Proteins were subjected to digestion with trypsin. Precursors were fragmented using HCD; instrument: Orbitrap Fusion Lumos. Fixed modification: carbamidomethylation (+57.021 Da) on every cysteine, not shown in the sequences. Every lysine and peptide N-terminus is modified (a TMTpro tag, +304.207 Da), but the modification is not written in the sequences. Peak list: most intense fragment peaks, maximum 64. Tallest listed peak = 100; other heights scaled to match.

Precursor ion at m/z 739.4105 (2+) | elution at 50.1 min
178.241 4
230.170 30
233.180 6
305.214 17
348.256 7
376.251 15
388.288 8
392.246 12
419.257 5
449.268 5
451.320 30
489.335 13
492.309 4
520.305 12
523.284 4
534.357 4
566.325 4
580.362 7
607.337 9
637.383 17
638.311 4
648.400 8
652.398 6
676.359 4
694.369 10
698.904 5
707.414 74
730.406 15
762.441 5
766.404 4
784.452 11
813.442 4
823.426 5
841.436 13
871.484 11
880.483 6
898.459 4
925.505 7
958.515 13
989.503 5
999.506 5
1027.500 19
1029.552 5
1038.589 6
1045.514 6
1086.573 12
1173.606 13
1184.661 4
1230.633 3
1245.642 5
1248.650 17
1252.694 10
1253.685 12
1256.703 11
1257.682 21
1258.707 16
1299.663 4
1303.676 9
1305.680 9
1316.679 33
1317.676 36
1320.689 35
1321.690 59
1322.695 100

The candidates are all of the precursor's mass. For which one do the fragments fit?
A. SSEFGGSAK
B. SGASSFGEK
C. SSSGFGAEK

Candidate B: SGASSFGEK. b and y ion matches: 4 for A, 16 for B and 6 for C.

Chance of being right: 99%
Ions assigned: 451.32 y1, 1027.50 b8, 637.38 y3, 305.21 whole tag, 730.41 p-H2O(2+), 841.44 b6, 958.52 y6, 1086.57 y8, 392.25 b1, 520.31 b3, 784.45 y4, 871.48 y5, 694.37 b5, 607.34 b4, 580.36 y2, 823.43 b6-H2O, 449.27 b2, 999.51 a8, 1029.55 y7, 813.44 a6, 492.31 a3, 676.36 b5-H2O, 898.46 b7